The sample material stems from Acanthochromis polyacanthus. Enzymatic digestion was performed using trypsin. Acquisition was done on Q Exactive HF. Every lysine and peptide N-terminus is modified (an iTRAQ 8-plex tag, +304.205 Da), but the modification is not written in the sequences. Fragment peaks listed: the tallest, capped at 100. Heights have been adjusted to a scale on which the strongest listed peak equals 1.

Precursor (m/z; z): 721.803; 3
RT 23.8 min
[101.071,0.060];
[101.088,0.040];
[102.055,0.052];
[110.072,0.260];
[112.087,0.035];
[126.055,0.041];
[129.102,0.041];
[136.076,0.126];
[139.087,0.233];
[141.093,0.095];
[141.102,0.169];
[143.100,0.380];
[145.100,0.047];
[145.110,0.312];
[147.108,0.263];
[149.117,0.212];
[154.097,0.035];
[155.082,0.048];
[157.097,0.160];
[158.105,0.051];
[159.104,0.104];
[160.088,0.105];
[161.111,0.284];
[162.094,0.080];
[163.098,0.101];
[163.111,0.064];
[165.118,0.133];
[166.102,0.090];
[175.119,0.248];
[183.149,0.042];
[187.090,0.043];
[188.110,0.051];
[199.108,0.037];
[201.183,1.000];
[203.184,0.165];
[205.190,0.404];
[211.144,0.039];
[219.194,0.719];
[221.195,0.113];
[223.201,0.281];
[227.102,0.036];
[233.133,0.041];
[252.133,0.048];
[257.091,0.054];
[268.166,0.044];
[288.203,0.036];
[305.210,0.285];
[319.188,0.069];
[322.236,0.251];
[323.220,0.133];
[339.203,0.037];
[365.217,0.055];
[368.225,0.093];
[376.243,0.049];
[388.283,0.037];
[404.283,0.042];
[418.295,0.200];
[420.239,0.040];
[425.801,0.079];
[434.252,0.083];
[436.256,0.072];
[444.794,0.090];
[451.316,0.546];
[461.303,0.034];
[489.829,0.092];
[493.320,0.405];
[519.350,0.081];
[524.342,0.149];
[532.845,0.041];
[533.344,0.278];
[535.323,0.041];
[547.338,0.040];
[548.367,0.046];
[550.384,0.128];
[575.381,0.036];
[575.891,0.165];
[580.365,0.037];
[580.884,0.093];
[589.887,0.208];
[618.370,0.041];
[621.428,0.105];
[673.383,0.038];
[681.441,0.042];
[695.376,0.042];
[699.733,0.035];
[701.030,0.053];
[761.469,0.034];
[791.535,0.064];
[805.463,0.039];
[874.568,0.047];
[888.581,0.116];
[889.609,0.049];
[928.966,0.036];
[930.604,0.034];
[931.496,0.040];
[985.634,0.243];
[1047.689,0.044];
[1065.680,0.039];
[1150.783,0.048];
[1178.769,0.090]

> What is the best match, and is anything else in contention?
* LKQSLPPGLAVK, very strong, 99%

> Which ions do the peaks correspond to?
{"immonium Q": 101.07, "internal PPG": 252.13, "internal PGL": 268.17, "cleaved tag": 305.21, "internal PGLA": 339.20, "internal LPPG": 365.22, "b1": 418.30, "b2++": 425.80, "internal PPGLA": 436.26, "y6++": 444.79, "y1": 451.32, "b3++": 489.83, "y7++": 493.32, "b4-H2O++": 524.34, "b4++": 533.34, "internal PPGLAV": 535.32, "y2": 550.38, "b5-H2O++": 580.88, "b5++": 589.89, "y3": 621.43, "y5": 791.54, "y6": 888.58, "y7": 985.63, "b4-H2O": 1047.69, "b4": 1065.68, "b5": 1178.77}

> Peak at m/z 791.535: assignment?
At m/z 791.535 the ion is y5, which denotes the last 5 residues (GLAVK), charge 1+.

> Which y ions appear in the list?
y1, y2, y3, y5, y6 and y7.

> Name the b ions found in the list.
b1, b2, b3, b4 and b5.